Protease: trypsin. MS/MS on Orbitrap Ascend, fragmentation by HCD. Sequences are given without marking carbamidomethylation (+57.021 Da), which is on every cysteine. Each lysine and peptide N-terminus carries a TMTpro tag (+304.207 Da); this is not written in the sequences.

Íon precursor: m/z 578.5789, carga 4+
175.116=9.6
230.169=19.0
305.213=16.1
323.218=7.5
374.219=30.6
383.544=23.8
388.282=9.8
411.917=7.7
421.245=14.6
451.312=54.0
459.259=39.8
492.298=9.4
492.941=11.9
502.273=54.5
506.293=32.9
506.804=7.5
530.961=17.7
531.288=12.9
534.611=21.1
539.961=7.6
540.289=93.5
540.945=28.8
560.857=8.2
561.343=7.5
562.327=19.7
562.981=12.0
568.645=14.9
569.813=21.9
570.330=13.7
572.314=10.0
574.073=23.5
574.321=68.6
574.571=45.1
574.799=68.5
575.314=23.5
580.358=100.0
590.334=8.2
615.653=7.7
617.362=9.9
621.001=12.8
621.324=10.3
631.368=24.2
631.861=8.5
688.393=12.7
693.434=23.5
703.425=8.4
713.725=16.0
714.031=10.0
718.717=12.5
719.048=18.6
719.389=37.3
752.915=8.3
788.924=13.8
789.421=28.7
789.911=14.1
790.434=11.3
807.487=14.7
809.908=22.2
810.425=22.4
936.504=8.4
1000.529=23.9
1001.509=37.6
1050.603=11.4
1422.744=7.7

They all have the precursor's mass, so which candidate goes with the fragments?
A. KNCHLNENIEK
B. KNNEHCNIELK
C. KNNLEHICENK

Option A, KNCHLNENIEK. Matched ions (b and y): 13 for A, 4 for B and 2 for C.

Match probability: 95%
Fragment assignments: cleaved tag = 305.213; b4+++ = 383.544; b5+++ = 421.245; y1+ = 451.312; b6+++ = 459.259; b7+++ = 502.273; b3++ = 506.293; b8+++ = 540.289; parent-H2O++++ = 574.073; parent-NH3++++ = 574.321; parent-NH3++++ isotope = 574.571; y2+ = 580.358; b10+++ = 621.001; b5++ = 631.368; b6++ = 688.393; y3+ = 693.434; b7++ = 752.915; y4+ = 807.487